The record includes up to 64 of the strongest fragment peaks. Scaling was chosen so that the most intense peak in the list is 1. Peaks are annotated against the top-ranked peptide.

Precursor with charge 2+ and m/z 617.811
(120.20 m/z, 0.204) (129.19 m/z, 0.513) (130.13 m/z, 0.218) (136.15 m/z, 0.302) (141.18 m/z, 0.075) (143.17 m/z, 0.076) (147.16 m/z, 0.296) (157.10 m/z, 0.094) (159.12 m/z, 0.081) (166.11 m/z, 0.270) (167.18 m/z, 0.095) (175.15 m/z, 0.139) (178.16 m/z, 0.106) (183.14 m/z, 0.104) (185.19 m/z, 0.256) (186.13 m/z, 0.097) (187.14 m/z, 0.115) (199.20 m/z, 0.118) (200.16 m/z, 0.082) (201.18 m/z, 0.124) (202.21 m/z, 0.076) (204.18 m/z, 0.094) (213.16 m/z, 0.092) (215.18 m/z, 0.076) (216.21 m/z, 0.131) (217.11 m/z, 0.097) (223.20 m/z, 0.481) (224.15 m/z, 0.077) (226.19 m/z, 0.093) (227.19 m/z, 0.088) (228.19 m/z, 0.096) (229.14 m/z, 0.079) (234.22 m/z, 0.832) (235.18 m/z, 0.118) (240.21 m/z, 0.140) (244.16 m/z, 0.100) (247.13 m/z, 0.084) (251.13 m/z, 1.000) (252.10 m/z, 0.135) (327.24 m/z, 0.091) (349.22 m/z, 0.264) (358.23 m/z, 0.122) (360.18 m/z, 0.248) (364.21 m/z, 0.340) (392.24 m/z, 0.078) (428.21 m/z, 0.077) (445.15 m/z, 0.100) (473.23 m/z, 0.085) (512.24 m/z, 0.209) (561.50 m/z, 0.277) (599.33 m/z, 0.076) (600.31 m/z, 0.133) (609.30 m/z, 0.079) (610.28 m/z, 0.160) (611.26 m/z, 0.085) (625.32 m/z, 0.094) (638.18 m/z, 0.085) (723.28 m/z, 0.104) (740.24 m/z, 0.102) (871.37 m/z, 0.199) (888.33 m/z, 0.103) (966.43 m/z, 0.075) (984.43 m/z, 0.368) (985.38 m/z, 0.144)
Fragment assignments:
- y1+ +K, 147.16
- y2+ +S, 234.22
- y3+ +N[+0.9840], 349.22
- y4+ +Y, 512.24
- y5+ +I, 625.32
- y6+ +D, 740.24
- y7+ +M, 871.37
- y8+ +L, 984.43
- y9++ +H, 561.50
- b2+ +LH, 251.13
- b3+ +L, 364.21
- b5+ +MD, 610.28
- y1-H2O+, 129.19
- y8-H2O+, 966.43
- a2+, 223.20
- b6+ or y6-NH3+, 723.28
- imm. Y, 136.15
- b5+ isotope, 611.26
- y8+ isotope, 985.38
Proposed peptide: LHLMDIYN[+0.9840]SK [99%]
Modifications: deamidation on N8
Matched intensity: 53%

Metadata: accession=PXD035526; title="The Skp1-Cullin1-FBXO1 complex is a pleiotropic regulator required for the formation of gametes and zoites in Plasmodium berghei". The specimen is from Plasmodium berghei anka. Sample conditions: strain: ANKA; extract: anti-HA co-immunoprecipitation. Fragments were measured at unit resolution, so match them within 0.5 m/z.